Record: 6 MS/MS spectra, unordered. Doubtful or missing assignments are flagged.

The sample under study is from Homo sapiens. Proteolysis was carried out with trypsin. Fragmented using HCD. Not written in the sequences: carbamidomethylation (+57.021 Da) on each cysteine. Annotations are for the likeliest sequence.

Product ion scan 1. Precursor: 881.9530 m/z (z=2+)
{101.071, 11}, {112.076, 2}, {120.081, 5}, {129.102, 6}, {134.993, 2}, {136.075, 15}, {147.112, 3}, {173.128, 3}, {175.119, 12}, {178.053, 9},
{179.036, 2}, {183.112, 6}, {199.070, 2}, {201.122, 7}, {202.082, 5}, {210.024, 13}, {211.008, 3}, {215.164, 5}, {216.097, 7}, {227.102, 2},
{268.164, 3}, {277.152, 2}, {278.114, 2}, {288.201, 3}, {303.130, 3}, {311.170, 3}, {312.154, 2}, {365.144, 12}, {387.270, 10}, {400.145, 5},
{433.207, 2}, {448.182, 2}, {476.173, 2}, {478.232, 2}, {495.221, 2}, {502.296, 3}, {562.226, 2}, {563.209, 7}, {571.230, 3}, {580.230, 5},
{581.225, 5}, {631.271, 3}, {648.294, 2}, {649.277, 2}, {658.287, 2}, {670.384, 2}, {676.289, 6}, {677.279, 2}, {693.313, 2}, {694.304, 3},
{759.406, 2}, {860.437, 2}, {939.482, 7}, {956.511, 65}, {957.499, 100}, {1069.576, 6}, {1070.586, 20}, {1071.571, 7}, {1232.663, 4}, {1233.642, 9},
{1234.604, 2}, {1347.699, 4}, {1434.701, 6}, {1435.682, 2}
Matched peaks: y1 = 175.12, y2 = 288.20, y3 = 387.27, y4 = 502.30, y6 = 759.41, y7 = 860.44, y8 = 957.50, y9 = 1070.59, y10 = 1233.64, y11 = 1347.70, y12 = 1434.70, b2 = 201.12, b6 = 693.31, y8-H2O = 939.48, b2-H2O = 183.11, b3-H2O = 311.17, b3-NH3 = 312.15, b6-NH3 = 676.29, a2 = 173.13, internal SN = 202.08, internal SQ = 216.10, internal YI = 277.15, internal NY = 278.11, internal SQS = 303.13, internal SNY = 365.14, internal PTQQ(+0.98)D = 571.23, immonium Q = 101.07, immonium Y = 136.08
Best hit: ISQSNYIPTQQ(+0.98)DVLR [0.55] or ISQSNYIPTQ(+0.98)QDVLR [0.45]
The site of the modification is ambiguous.

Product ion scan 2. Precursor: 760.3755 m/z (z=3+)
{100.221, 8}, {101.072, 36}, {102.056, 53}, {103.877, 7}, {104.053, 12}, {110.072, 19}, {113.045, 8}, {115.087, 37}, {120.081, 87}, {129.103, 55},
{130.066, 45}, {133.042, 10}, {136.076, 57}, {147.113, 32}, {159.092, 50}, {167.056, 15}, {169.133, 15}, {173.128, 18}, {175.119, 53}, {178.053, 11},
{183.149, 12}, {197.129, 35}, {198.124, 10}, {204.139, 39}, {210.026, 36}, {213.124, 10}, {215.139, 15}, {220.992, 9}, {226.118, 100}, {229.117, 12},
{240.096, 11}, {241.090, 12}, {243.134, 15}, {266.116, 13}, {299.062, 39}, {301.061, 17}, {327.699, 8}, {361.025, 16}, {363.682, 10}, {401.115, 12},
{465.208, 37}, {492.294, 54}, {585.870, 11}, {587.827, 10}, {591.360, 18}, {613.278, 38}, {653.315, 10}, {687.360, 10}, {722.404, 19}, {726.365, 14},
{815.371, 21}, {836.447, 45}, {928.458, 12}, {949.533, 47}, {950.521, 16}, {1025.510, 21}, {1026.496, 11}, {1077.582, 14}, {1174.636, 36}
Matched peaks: y1 = 175.12, y4 = 492.29, y5 = 591.36, y6 = 722.40, y7 = 836.45, y8 = 949.53, y9 = 1077.58, y10 = 1174.64, y10^2 = 587.83, immonium Q = 101.07, immonium E = 102.06, immonium M = 104.05, immonium F = 120.08
Best hit: (+42.01)-MQAQAM(+15.99)LEGSPQLNMVGLFR [0.55] or (+42.01)-M(+15.99)QAQAMLEGSPQLNMVGLFR [0.35]
The site of the modification is ambiguous.

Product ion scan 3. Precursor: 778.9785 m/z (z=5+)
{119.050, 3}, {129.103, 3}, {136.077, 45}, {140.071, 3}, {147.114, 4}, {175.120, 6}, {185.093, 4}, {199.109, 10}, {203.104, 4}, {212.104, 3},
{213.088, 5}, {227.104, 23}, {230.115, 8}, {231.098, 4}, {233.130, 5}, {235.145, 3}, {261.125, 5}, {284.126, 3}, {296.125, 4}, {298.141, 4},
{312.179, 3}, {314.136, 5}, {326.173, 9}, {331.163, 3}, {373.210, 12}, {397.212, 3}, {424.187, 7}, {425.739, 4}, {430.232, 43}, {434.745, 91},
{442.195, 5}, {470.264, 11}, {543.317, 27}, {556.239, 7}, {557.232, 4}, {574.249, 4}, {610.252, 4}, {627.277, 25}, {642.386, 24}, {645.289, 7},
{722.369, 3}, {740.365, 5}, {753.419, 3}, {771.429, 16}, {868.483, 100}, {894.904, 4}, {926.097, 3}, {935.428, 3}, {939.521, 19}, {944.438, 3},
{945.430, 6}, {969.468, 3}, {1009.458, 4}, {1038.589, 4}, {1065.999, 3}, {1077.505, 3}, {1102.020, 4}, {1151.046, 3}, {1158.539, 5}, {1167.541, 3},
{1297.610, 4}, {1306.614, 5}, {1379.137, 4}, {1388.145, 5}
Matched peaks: y1 = 147.11, y3 = 373.21, y4 = 430.23, y5 = 543.32, y6 = 642.39, y7 = 771.43, y8 = 868.48, y8^2 = 434.75, y9 = 939.52, y9^2 = 470.26, y10 = 1038.59, y1-H2O = 129.10, y7-H2O = 753.42, y8-H2O^2 = 425.74, internal TT-H2O = 185.09, internal TP = 199.11, internal TT = 203.10, internal TQ-H2O = 212.10, internal ET-H2O = 213.09, internal PE = 227.10, internal TQ = 230.12, internal ET = 231.10, internal PY-CO = 233.13, internal PY = 261.13, internal GPE = 284.13, internal APE = 298.14, internal PEV = 326.17, internal TTQ = 331.16, internal VAPE = 397.21, internal PYY = 424.19, immonium Y = 136.08
Best hit: (+42.01)-LTDFGFAKETTQNALQTPCYTPYYVAPEVLGPEK [0.90]
Modified residues: acetylation on the N-terminus
Backbone bonds with an ion: 9 of 33

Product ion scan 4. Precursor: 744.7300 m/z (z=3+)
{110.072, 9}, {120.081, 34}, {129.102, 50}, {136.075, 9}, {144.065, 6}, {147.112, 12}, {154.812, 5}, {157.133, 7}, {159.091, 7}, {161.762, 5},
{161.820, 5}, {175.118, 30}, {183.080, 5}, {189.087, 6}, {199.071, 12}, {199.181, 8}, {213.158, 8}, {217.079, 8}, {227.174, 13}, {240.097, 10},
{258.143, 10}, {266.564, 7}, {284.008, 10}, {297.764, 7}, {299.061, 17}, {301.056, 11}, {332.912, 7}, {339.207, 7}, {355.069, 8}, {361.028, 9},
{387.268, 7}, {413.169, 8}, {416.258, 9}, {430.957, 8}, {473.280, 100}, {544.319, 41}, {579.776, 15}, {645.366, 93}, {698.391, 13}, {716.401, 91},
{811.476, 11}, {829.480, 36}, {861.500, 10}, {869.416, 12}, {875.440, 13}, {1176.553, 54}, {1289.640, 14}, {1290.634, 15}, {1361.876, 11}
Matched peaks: y1 = 175.12, y3 = 416.26, y4 = 473.28, y5 = 544.32, y6 = 645.37, y7 = 716.40, y8 = 829.48, b10 = 1176.55, b11 = 1289.64, y7-H2O = 698.39, y8-H2O = 811.48, b3-H2O = 339.21, b10-H2O^2 = 579.78, internal II-CO = 199.18, internal II = 227.17, immonium F = 120.08, b11+i = 1290.63
Best hit: KLDEQQEFSAIILATAGLQR with an M+1 precursor [0.50] or KLDEQQ(+0.98)EFSAIILATAGLQR [0.20] or KLDEQ(+0.98)QEFSAIILATAGLQR [0.20]

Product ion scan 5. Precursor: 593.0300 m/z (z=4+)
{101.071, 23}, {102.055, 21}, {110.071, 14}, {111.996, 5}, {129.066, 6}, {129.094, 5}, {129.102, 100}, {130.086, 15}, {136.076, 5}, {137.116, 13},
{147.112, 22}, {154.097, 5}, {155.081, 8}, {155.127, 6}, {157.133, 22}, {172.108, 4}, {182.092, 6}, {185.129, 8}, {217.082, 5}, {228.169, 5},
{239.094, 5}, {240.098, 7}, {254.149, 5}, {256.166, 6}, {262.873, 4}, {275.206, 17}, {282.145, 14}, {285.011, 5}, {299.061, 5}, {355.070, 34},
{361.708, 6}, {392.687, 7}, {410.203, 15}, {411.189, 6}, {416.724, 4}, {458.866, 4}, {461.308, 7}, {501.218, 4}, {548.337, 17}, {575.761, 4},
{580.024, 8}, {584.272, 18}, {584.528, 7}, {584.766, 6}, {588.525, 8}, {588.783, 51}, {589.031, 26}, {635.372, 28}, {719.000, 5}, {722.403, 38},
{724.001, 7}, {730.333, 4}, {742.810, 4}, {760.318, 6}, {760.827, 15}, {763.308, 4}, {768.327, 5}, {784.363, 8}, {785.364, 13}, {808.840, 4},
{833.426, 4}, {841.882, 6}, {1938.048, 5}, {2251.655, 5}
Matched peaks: y1 = 147.11, y2 = 275.21, y4 = 461.31, y5 = 548.34, y6 = 635.37, y7 = 722.40, y7^2 = 361.71, y14^2 = 784.36, y15^2 = 841.88, y19^3 = 724.00, b13^2 = 760.32, y1-H2O = 129.10, y1-NH3 = 130.09, y8-NH3 = 833.43, y8-H2O^2 = 416.72, b2-H2O = 182.09, b3-NH3 = 282.15, b4-H2O = 410.20, b4-NH3 = 411.19, b7-NH3 = 785.36, b7-H2O^2 = 392.69, a1 = 101.07, a2 = 172.11, parent-H2O^4 = 588.53, parent-NH3^4 = 588.78, internal SE = 217.08, internal VK = 228.17, immonium E = 102.06, parent-NH3^4+i = 589.03
Best hit: QAVEMKN(+0.98)DKSEEEQSSSSVKK [0.55] or QAVEMKNDKSEEEQ(+0.98)SSSSVKK [0.35]
The site of the modification is ambiguous.

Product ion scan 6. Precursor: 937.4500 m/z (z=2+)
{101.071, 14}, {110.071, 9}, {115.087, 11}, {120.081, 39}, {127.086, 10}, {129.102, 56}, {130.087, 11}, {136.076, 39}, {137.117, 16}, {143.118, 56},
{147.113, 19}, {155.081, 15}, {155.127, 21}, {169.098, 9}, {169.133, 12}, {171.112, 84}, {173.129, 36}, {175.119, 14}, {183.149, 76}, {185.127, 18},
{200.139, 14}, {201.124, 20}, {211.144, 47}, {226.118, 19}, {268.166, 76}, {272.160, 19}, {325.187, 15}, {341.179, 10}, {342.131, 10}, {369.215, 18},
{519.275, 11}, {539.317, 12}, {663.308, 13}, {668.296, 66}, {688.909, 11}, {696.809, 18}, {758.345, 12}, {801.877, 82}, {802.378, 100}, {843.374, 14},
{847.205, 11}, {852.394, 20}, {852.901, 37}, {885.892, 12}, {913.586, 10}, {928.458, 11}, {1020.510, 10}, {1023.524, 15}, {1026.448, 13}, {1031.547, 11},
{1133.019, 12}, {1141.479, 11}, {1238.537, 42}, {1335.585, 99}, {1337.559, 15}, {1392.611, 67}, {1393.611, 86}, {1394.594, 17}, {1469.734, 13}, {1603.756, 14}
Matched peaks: y1 = 147.11, y5 = 663.31, y8 = 1026.45, y9 = 1141.48, y10 = 1238.54, y11 = 1335.59, y11^2 = 668.30, y12 = 1392.61, y12^2 = 696.81, y14^2 = 801.88, y15^2 = 852.39, b2 = 171.11, b3 = 272.16, b4 = 369.22, b6 = 539.32, y1-H2O = 129.10, y1-NH3 = 130.09, a2 = 143.12, parent-H2O^2 = 928.46, internal GP-CO = 127.09, internal GP = 155.08, internal VT-CO = 173.13, internal PL-CO = 183.15, internal VT = 201.12, internal PL = 211.14, internal PLG = 268.17, immonium Y = 136.08, y14^2+i = 802.38, y15^2+i = 852.90, y12+i = 1393.61
Best hit: AVTPLGPPDAEYWNSQ(+0.98)K [0.60] or AVTPLGPPDAEYWN(+0.98)SQK [0.40]
The site of the modification is ambiguous.